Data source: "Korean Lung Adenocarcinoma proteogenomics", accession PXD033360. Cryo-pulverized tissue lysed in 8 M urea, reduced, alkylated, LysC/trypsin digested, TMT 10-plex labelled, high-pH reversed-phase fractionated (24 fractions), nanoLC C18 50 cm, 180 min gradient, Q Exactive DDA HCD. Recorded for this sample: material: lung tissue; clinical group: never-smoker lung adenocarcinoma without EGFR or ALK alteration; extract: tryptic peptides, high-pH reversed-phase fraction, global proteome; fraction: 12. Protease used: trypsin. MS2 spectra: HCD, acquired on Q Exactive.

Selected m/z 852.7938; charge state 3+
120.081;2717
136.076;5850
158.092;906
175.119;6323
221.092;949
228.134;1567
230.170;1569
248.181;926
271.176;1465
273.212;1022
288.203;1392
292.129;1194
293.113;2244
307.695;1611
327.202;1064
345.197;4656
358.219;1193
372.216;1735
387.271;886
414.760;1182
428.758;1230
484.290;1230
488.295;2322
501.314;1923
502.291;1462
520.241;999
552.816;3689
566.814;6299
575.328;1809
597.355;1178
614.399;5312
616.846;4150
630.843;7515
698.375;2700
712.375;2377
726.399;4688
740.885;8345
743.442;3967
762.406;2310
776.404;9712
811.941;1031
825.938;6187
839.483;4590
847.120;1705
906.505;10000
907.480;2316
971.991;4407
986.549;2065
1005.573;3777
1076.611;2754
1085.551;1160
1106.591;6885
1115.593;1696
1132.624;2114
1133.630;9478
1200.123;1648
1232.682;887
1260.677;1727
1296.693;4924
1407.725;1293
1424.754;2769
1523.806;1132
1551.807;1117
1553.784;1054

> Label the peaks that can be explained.
y1	175.119
y2	288.203
y3	387.271
y4	501.314
y5	614.399
y6	743.442
y7	906.505
y8	1005.573
y9	1076.611
y10	1133.630
y11	1296.693
y12	1424.754
y13	1553.784
y18(2+)	1106.591
b1	345.197
b3(2+)	307.695
b4(2+)	372.216
b5(2+)	428.758
b6(2+)	502.291
b7	1132.624
b7(2+)	566.814
b8	1260.677
b8(2+)	630.843
b9(2+)	712.375
b10(2+)	740.885
b11	1551.807
b11(2+)	776.404
b12(2+)	825.938
b14(2+)	971.991
b16(2+)	1085.551
y1-NH3	158.092
y2-NH3	271.176
y4-NH3	484.290
y12-NH3	1407.725
b3-NH3	597.355
b4-NH3	726.399
b5-NH3	839.483
b6-NH3	986.549
b7-NH3	1115.593
a8	1232.682
a11	1523.806
p-NH3(3+)	847.120
int. YG	221.092
int. IN	228.134
int. QY	292.129
int. YE	293.113
int. INV	327.202
int. YEIN	520.241
Imm-F	120.081
Imm-Y	136.076
whole tag	230.170

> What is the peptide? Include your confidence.
[TMT6plex]-DLRELFEQYGAVYEINVLR
Posterior probability: 99%
Runners-up: nothing close

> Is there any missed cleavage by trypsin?
After R3; 1 in total.